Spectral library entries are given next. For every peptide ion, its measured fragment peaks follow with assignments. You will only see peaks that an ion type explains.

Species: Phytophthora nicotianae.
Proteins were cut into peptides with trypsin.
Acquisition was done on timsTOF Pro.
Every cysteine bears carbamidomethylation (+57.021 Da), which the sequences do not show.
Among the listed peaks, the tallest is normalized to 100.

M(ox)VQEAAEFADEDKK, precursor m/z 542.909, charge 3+
'375.17' '6' b3
'390.23' '8' y3
'519.28' '4' y4
'521.59' '11' precursor-CH4SO^3+
'557.23' '8' b5-H2O
'562.27' '19' y10^2+
'575.25' '10' b5
'634.31' '46' y5
'646.29' '19' b6
'688.31' '7' y6-NH3
'705.35' '24' y6
'711.33' '11' b7-CH4SO
'775.33' '24' b7
'852.41' '37' y7
'981.46' '9' y8
'1123.55' '7' y10
'1363.63' '70' y12-NH3
'1380.63' '100' y12
Posterior probability: 0.90

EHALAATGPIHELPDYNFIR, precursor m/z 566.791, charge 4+
'267.11' '14' b2
'320.14' '7' b3-H2O
'338.15' '19' b3
'348.18' '7' y5-NH3^2+
'435.27' '33' y3
'451.23' '20' b4
'477.25' '7' int PIHE
'522.28' '40' b5
'532.29' '15' y4-NH3
'549.32' '82' y4
'549.79' '10' b11^2+
'593.30' '32' b6
'614.30' '20' b12^2+
'661.85' '7' b13-H2O^2+
'676.34' '11' b7-H2O
'694.36' '4' b7
'712.38' '42' y5
'810.37' '7' y6-NH3
'827.41' '21' y6
'827.93' '5' y14-NH3^2+
'836.42' '10' y14^2+
'849.42' '10' b16-H2O^2+
'906.44' '9' y7-H2O
'907.44' '25' y7-NH3
'924.46' '9' y7
'943.50' '5' b10-H2O
'961.51' '9' b10
'1020.52' '7' y8-NH3
'1037.55' '8' y8
'1166.57' '11' y9
'1209.61' '22' b12-H2O
'1340.70' '70' b13
'1552.78' '100' b15
'1570.80' '43' y13
'1687.84' '12' a16
'1715.85' '15' b16
Posterior probability: 0.98

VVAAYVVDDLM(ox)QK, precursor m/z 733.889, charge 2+
'341.22' '11' b4
'504.28' '25' b5
'603.35' '11' b6
'650.33' '9' y5
'702.42' '21' b7
'765.35' '17' y6
'800.42' '8' y7-CH4SO
'864.41' '100' y7
'932.47' '16' b9
'963.48' '47' y8
'1126.55' '47' y9
'1197.58' '9' y10
Posterior probability: 0.99

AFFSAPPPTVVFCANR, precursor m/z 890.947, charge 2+
'366.18' '1' b3
'435.20' '2' b4-H2O
'453.21' '1' b4
'496.26' '1' a5
'506.24' '5' b5-H2O
'524.25' '7' b5
'532.28' '2' y9^2+
'603.29' '1' b6-H2O
'621.31' '2' b6
'667.30' '1' y5
'766.37' '1' y6
'797.39' '1' b8-H2O
'1063.54' '1' y9
'1160.60' '7' y10
'1257.65' '100' y11
'1328.66' '3' y12
'1415.73' '2' y13
'1562.76' '1' y14
Posterior probability: 0.99

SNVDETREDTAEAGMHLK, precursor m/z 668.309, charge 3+
'202.08' '2' b2
'397.26' '2' y3
'439.21' '2' int GMHL
'479.25' '4' y9^2+
'528.24' '2' y10-NH3^2+
'585.31' '9' y5
'656.35' '15' y6
'662.64' '7' precursor-NH3^3+
'729.86' '16' y13^2+
'785.40' '16' y7
'892.43' '2' y16-H2O^2+
'914.38' '2' b8-NH3
'920.39' '3' b17-NH3^2+
'957.49' '2' y9
'1129.48' '6' b10-H2O
'1147.49' '7' b10
'1183.53' '2' y11-H2O
'1330.55' '6' b12-NH3
'1347.55' '5' b12
'1441.68' '4' y13-NH3
'1587.76' '21' y14
'1684.77' '9' y15-H2O
'1702.78' '100' y15
'1801.84' '85' y16
'2002.93' '73' precursor
Posterior probability: 0.99